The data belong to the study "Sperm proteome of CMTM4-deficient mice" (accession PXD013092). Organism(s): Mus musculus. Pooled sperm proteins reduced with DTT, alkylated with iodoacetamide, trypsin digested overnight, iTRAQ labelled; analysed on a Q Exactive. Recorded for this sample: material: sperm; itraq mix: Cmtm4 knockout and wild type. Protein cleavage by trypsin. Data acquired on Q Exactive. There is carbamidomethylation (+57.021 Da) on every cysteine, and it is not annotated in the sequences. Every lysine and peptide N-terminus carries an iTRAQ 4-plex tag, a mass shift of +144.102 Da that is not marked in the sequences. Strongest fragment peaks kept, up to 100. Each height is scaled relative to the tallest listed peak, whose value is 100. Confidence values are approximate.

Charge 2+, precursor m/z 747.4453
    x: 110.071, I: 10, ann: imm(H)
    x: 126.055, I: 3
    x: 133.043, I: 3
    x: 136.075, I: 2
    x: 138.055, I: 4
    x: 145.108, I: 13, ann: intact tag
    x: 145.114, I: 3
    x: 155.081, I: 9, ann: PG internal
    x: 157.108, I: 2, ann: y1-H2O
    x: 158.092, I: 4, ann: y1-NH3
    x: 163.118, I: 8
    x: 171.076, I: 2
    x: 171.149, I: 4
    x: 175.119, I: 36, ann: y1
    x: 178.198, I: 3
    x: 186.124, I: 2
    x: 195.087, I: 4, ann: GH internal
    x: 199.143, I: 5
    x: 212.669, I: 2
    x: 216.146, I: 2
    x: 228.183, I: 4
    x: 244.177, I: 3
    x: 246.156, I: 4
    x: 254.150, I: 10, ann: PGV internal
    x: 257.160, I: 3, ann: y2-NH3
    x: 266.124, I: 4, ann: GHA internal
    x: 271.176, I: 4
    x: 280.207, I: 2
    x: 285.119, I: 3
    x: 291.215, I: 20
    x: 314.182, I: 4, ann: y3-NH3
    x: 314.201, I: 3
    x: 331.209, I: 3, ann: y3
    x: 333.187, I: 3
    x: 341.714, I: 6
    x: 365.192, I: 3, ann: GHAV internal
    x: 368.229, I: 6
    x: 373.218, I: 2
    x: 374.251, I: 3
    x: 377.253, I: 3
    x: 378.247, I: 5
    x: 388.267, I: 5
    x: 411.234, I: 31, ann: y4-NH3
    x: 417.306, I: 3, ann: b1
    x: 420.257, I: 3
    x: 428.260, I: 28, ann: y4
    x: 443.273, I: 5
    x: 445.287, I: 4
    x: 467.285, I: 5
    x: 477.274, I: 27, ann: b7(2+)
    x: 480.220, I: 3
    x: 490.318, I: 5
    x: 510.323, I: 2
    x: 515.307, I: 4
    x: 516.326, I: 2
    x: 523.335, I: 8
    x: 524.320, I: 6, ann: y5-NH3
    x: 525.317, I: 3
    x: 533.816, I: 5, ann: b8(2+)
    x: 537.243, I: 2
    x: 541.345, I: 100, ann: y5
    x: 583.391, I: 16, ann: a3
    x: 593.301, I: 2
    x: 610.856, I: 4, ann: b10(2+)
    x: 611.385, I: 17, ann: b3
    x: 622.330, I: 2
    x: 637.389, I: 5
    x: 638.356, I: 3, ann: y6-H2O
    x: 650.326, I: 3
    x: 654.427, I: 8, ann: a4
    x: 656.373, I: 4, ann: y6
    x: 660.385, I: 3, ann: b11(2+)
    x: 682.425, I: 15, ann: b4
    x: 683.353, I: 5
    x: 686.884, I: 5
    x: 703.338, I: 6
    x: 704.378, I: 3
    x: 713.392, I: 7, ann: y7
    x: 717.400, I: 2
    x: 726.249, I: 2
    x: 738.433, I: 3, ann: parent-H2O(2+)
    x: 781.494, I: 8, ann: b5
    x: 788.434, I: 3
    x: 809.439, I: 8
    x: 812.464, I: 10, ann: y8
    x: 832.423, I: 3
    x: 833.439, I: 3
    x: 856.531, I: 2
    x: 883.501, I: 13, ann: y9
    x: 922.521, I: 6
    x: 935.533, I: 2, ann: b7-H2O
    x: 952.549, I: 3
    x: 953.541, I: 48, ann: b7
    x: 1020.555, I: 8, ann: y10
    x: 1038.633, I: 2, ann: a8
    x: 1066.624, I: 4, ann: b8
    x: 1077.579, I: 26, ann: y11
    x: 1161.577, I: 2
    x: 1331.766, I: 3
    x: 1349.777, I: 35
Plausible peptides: {"KGHAVGDIPGVR": "99%"}
Chemical formula: C60[13C]6H112N20[15N]2O17
Theoretical neutral mass: 1492.8718 Da
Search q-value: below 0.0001
Source protein: Small ribosomal subunit protein uS12 (Rps23, P62267)
Organism: Mus musculus
Precursor neutral mass: 1492.876 Da